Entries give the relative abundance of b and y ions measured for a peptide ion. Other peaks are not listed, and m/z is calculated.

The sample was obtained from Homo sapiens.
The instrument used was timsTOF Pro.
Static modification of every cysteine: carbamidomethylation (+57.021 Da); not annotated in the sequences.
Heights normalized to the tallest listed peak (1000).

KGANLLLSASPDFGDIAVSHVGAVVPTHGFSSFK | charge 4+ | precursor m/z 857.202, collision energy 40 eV
405.201=365 (y7++)
468.245=420 (y4)
478.282=550 (b10++)
484.288=640 (b5)
504.251=645 (y9++)
597.372=490 (b6)
615.314=275 (y5)
672.335=480 (y6)
710.456=655 (b7)
716.883=530 (y14++)
743.880=525 (b15++)
797.488=325 (b8)
800.422=475 (b16++)
809.394=360 (y7)
828.928=740 (y16++)
868.525=765 (b9)
878.462=365 (y17++)
913.981=545 (y18++)
928.991=420 (b19++)
955.557=325 (b10)
970.523=305 (y19++)
1007.495=1000 (y9)
1028.036=460 (y20++)
1056.547=335 (y21++)
1106.563=180 (y10)
1111.084=435 (b23++)
1130.081=380 (y22++)
1167.637=325 (b12)
1187.595=560 (y23++)
1210.153=600 (b25++)
1236.121=55 (y24++)
1333.690=315 (y13)
1486.754=425 (b15)

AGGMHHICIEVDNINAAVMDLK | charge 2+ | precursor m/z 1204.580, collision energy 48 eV
506.264=698 (y4)
591.246=659 (b6)
605.333=881 (y5)
704.330=1000 (b7)
1203.604=611 (y11)
1205.555=206 (b11)
1547.709=79 (b14)

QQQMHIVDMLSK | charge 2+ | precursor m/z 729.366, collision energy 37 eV
257.124=593 (b2)
347.229=1000 (y3)
478.269=886 (y4)
593.296=329 (y5)
653.282=457 (b5)
692.365=479 (y6)
766.366=493 (b6)
805.449=357 (y7)
942.508=664 (y8)
1111.502=600 (b9)
1201.607=714 (y10)

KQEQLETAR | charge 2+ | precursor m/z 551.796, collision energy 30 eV
257.161=398 (b2)
347.204=484 (y3)
386.203=274 (b3)
476.246=1000 (y4)
589.330=365 (y5)
627.346=575 (b5)
717.389=430 (y6)
756.389=414 (b6)
846.432=941 (y7)
974.490=672 (y8)

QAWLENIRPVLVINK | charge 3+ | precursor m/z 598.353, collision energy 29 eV
374.240=1000 (y3)
386.182=325 (b3)
473.308=624 (y4)
586.392=331 (y5)
647.896=656 (y11++)
704.438=721 (y12++)
797.477=669 (y13++)
832.996=799 (y14++)
938.615=364 (y8)
1011.537=396 (b8)

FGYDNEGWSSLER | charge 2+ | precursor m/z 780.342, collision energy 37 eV
417.246=507 (y3)
483.187=362 (b4)
504.278=377 (y4)
591.310=940 (y5)
597.230=457 (b5)
726.273=613 (b6)
777.389=1000 (y6)
834.410=498 (y7)
963.453=633 (y8)
1077.496=507 (y9)
1192.523=221 (y10)
1355.586=121 (y11)
1412.608=317 (y12)

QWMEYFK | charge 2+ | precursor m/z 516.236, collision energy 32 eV
294.181=578 (y2)
457.245=594 (y3)
575.228=390 (b4)
586.287=1000 (y4)
717.328=770 (y5)
903.407=348 (y6)

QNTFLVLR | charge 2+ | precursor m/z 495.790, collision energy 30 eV
288.203=393 (y2)
387.271=867 (y3)
500.355=561 (y4)
647.424=1000 (y5)
748.472=648 (y6)
862.515=179 (y7)

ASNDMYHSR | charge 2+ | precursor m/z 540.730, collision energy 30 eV
262.151=439 (y2)
388.146=317 (b4)
399.210=1000 (y3)
562.273=909 (y4)
693.314=344 (y5)
808.341=652 (y6)
819.309=274 (b7)
922.384=330 (y7)
1009.416=313 (y8)

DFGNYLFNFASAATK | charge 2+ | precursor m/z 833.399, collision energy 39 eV
320.124=1000 (b3)
390.235=497 (y4)
434.167=814 (b4)
477.267=779 (y5)
548.304=324 (y6)
597.230=379 (b5)
695.372=545 (y7)
710.314=372 (b6)
809.415=407 (y8)
857.383=207 (b7)
956.484=745 (y9)
1069.568=538 (y10)
1189.531=427 (b10)
1232.631=455 (y11)